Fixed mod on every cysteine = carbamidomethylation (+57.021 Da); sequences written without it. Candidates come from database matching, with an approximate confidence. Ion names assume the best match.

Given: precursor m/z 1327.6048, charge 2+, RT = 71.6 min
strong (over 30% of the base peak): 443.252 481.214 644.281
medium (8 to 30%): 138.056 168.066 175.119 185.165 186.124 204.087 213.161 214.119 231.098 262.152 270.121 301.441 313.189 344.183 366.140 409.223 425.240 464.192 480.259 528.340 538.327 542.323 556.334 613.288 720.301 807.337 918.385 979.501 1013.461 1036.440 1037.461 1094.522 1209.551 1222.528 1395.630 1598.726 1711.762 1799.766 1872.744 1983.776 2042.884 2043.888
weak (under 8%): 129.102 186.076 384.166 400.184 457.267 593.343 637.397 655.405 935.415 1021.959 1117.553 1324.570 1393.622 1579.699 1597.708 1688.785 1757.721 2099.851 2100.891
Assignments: {"y2": 270.121, "y3": 384.166, "y4": 481.214, "y5": 644.281, "y6": 807.337, "y7": 935.415, "y8": 1036.440, "y9": 1222.528, "y14": 1757.721, "b2": 213.161, "b4": 443.252, "b5": 556.334, "b6": 655.405, "y4-NH3": 464.192, "y7-NH3": 918.385, "b4-H2O": 425.240, "b5-H2O": 538.327, "b6-H2O": 637.397, "a2": 185.165, "a5": 528.340, "internal TEI": 344.183}
Top hit: LVTEIVQNGDDFTWTQYYPNNH
Probability: 0.90
Other candidates: none in contention
Formula: C120H168N30O39; Precursor error: -5.1 ppm; Explained intensity: 42%; Backbone bonds with an ion: 13 of 21; Protein's organism: Danio rerio; Peptide ends: one end was not made by the enzyme; Order not fixed by the main ion series: L1-V2, T3-E4, Q7-N8, G9-T13, N21-H22

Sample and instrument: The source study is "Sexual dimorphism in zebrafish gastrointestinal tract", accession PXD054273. Sample from Danio rerio. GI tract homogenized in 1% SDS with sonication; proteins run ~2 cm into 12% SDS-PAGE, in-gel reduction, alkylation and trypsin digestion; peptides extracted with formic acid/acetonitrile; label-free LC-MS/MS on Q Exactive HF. Sample conditions: material: gastrointestinal tract. The proteins underwent trypsin digestion. MS2 spectra: HCD, acquired on Q Exactive HF.